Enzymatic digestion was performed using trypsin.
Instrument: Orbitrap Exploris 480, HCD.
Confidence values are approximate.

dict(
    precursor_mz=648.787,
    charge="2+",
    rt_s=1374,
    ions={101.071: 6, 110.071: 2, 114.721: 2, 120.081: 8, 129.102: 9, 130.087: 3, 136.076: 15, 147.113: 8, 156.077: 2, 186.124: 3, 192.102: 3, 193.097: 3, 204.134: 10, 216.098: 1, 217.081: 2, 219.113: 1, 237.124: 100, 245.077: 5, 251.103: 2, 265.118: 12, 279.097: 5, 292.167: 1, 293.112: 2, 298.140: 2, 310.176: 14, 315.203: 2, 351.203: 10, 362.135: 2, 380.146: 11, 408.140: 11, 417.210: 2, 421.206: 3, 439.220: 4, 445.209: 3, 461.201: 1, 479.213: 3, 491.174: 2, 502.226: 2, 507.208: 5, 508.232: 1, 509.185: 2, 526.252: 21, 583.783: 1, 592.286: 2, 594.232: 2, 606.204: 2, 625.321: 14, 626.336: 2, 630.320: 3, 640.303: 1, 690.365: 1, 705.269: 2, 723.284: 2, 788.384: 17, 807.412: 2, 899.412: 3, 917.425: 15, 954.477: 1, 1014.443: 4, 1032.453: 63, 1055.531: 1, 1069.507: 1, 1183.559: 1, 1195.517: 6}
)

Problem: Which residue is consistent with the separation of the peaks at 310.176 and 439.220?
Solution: The difference is 129.044, which corresponds to glutamate (E), residue mass 129.043.

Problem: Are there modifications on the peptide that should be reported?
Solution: Negative.

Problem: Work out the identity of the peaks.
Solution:
y(1) +K: 147.113
y(2) +Y: 310.176
y(3) +E: 439.220
y(4) +S: 526.252
y(5) +V: 625.321
y(6) +Y: 788.384
y(7) +E: 917.425
y(8) +D: 1032.453
y(9) +Y: 1195.517
b(2) +TY: 265.118
b(3) +D: 380.146
b(4) +E: 509.185
y(1)-H2O: 129.102
y(1)-NH3: 130.087
y(2)-H2O: 292.167
y(3)-H2O: 421.206
y(7)-H2O: 899.412
y(8)-H2O: 1014.443
b(3)-H2O: 362.135
b(4)-H2O: 491.174
a(2): 237.124
SE internal: 217.081
DE internal: 245.077
YD-CO internal: 251.103
YD internal: 279.097
EY internal: 293.112
YDE internal: 408.140
EYVS internal: 479.213
DEYV internal: 507.208
immonium Y: 136.076

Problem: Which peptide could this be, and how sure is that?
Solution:
#1 TYDEYVSEYK: 0.99

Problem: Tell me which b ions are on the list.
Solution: b2, b3 and b4.